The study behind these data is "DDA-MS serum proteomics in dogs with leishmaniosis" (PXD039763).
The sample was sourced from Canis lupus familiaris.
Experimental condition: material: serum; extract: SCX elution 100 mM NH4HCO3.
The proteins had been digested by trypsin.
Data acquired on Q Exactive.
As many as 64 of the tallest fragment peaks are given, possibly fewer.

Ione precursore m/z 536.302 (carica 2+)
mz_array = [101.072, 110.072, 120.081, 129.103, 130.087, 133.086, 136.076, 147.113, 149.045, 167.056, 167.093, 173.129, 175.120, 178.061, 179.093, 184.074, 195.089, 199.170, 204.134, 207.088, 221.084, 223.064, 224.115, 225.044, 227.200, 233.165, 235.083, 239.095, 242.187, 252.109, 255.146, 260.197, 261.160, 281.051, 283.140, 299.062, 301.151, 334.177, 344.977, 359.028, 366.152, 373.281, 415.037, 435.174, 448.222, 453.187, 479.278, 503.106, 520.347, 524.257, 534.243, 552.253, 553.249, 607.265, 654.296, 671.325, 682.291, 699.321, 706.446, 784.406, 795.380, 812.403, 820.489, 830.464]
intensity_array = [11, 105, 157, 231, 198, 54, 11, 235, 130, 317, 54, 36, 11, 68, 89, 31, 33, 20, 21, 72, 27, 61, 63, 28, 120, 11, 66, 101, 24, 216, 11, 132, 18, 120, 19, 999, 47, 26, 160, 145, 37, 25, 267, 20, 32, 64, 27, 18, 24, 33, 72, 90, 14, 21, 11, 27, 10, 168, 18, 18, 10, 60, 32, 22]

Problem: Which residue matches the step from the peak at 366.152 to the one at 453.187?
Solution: The step is 87.035; serine (S) has residue mass 87.032 and matches it.

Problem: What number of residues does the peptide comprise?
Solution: Length: 9 residues.

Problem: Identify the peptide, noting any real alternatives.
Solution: [+57.0215]-GHNSVFLLK
Probability: 85%
Other candidates: GH[+57.0215]NSVFLLK (5%)

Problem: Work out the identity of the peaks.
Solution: 147.113: y1, 260.197: y2, 373.281: y3, 520.347: y4, 706.446: y6, 820.489: y7, 479.278: y8^2+, 252.109: b2, 366.152: b3, 453.187: b4, 552.253: b5, 699.321: b6, 812.403: b7, 129.103: y1-H2O, 130.087: y1-NH3, 242.187: y2-H2O, 435.174: b4-H2O, 534.243: b5-H2O, 682.291: b6-NH3, 795.380: b7-NH3, 224.115: a2, 524.257: a5, 671.325: a6, 784.406: a7, 283.140: int(NSV-H2O), 301.151: int(NSV), 334.177: int(SVF), 448.222: int(NSVF), 110.072: immonium H, 120.081: immonium F

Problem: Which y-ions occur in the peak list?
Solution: y1, y2, y3, y4, y6, y7 and y8.